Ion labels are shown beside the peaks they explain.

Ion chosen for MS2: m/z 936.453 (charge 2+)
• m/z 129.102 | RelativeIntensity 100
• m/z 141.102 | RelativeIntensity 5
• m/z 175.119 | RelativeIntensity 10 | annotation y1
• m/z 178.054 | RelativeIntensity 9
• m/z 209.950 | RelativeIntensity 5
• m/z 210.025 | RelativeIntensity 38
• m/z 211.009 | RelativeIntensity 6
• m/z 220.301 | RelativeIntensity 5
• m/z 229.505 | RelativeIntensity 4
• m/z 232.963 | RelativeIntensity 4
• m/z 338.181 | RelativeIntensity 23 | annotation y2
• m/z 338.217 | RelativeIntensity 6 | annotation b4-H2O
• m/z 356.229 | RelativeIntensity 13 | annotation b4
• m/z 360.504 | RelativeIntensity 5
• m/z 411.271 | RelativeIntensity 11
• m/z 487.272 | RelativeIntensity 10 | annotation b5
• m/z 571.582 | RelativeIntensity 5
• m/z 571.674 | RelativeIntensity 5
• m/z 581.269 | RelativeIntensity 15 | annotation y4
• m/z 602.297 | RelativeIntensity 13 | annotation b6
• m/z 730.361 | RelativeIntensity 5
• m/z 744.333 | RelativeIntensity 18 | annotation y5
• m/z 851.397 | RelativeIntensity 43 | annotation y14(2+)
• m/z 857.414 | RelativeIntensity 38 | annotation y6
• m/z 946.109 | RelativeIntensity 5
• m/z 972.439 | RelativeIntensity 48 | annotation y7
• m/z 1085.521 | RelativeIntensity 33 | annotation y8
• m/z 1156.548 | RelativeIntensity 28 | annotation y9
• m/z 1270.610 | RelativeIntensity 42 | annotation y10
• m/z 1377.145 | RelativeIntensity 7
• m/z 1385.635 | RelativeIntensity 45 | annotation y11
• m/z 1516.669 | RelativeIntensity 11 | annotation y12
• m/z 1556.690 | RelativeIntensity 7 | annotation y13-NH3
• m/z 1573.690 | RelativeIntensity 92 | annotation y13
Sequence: GLKGMDNAIDLYNEYR
Confidence in the match: firm
Modifications: none
Chemical formula: C81H126N22O27S
Monoisotopic mass: 1870.8883 Da
Matched intensity: 69%
Precursor neutral mass: 1870.891 Da

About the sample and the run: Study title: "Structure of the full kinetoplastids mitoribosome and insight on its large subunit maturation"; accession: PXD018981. The study's record names Leishmania tarentolae and Trypanosoma cruzi cruzi. Proteolysis was carried out with trypsin. The spectra were recorded on Q Exactive.